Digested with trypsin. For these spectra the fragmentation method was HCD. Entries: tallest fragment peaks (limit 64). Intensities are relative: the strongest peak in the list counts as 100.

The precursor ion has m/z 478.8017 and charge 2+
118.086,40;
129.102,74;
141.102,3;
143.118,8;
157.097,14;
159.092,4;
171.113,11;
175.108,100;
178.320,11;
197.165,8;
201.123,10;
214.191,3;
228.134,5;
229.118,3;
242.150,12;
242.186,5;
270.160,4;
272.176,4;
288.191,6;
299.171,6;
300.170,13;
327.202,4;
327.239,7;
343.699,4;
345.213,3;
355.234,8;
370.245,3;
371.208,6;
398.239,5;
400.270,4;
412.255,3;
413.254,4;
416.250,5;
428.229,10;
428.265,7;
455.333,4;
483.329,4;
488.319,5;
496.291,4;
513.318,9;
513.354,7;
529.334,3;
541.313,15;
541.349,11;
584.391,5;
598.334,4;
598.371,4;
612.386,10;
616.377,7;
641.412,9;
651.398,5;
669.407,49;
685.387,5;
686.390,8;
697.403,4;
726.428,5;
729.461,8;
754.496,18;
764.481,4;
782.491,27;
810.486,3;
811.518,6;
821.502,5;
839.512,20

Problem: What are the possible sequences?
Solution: KIWLAGLGV
Probability correct: 0.99
Alternatives: none

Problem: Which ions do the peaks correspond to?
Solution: y2 = 175.108, b6 = 669.407, y1 = 118.086, b7 = 782.491, b8 = 839.512, a7 = 754.496, y2-18 = 157.097, int IW = 300.170, int LAG = 242.150, int GL = 171.113, b4 = 541.349, int WLAG = 428.229, b5 = 612.386, a6 = 641.412, int LAGL = 355.234, int GL-28 = 143.118, b3 = 428.265, a4 = 513.354, y3 = 288.191, int AGLG = 299.171, int WLA = 371.208, a8 = 811.518, a5 = 584.391, b6-18 = 651.398, b8-18 = 821.502, b2 = 242.186, y5 = 416.250, int GLG = 228.134, y4-18 = 327.202, int IW-28 = 272.176, a3 = 400.270, b7-18 = 764.481, Imm-W = 159.092, int IWL = 413.254, a2 = 214.191, y4 = 345.213, y6 = 529.334

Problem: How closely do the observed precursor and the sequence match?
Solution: Theoretical m/z 478.8000; mass error +3.5 ppm.